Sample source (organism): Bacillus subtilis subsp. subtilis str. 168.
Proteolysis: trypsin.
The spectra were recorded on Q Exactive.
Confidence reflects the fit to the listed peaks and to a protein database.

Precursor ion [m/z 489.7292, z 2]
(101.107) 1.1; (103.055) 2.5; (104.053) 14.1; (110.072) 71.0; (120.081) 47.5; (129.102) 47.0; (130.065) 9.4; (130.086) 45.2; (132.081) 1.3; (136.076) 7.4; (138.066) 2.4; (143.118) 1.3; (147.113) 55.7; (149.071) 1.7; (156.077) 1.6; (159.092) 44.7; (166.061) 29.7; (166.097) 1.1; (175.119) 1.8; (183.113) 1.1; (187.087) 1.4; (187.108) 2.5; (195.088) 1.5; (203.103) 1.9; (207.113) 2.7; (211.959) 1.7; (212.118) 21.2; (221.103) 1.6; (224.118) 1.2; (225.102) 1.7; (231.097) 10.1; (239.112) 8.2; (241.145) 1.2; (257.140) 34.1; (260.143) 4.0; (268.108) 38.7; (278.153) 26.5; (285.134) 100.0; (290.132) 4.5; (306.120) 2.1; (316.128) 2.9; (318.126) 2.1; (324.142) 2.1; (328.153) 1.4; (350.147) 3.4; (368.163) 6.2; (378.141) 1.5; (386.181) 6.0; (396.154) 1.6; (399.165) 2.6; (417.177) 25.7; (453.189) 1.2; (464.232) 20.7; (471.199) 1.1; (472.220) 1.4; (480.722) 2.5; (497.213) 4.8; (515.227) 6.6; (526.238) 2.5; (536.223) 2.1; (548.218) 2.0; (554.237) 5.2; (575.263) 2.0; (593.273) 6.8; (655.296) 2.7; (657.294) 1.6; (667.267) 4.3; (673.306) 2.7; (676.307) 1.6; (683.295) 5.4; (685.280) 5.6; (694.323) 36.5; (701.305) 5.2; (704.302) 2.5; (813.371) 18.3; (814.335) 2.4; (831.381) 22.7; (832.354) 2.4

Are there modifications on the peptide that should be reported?
Modifications to report: none.

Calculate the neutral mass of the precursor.
977.444 Da, which is the difference m/z − 1.00728 multiplied by 2.

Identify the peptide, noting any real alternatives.
FHTEWMK 0.99

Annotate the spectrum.
147.113 -> y1, 278.153 -> y2, 464.232 -> y3, 593.273 -> y4, 694.323 -> y5, 831.381 -> y6, 285.134 -> b2, 386.181 -> b3, 515.227 -> b4, 701.305 -> b5, 129.102 -> y1-18, 130.086 -> y1-17, 260.143 -> y2-18, 575.263 -> y4-18, 676.307 -> y5-18, 813.371 -> y6-18, 497.213 -> b4-18, 683.295 -> b5-18, 814.335 -> b6-18, 257.140 -> a2, 673.306 -> a5, 480.722 -> parent-18(2+), 203.103 -> internal-TE-28, 221.103 -> internal-HT-18, 231.097 -> internal-TE, 239.112 -> internal-HT, 290.132 -> internal-WM-28, 316.128 -> internal-EW, 318.126 -> internal-WM, 399.165 -> internal-TEW-18, 417.177 -> internal-TEW, 548.218 -> internal-TEWM, 554.237 -> internal-HTEW, 101.107 -> imm. K, 104.053 -> imm. M, 110.072 -> imm. H, 120.081 -> imm. F, 159.092 -> imm. W

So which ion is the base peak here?
At m/z 285.134: b2, corresponding to the first 2 residues (FH), charge 1+.

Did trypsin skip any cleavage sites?
It has none.

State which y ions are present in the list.
y1, y2, y3, y4, y5 and y6.

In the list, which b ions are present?
b2, b3, b4 and b5.